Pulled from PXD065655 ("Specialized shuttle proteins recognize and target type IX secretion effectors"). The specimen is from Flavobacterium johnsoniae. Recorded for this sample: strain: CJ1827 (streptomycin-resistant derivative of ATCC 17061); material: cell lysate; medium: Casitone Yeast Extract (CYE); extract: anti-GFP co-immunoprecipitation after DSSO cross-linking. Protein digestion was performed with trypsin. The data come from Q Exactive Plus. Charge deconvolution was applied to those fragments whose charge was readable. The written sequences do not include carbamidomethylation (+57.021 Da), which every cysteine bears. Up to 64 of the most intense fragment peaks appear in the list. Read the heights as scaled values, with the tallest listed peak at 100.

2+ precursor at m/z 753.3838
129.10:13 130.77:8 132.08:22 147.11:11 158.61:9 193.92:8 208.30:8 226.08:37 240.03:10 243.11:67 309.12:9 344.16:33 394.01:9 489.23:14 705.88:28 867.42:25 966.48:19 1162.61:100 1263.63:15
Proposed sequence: NQTPVVSQNYDLK
How sure: high
Modifications: none
Formula: C65H104N18O23
Share of listed intensity explained: 69%
Bond coverage: 5 of 12
Source protein: Alpha-2-macroglobulin domain protein (Fjoh_0415, A5FMW7)
Protein positions: 429-441
Precursor neutral mass: 1504.753 Da
Fragment matches: 129.10 y1-H2O, 147.11 y1, 226.08 b2-NH3, 243.11 b2, 344.16 b3, 867.42 y7, 966.48 y8, 1162.61 y10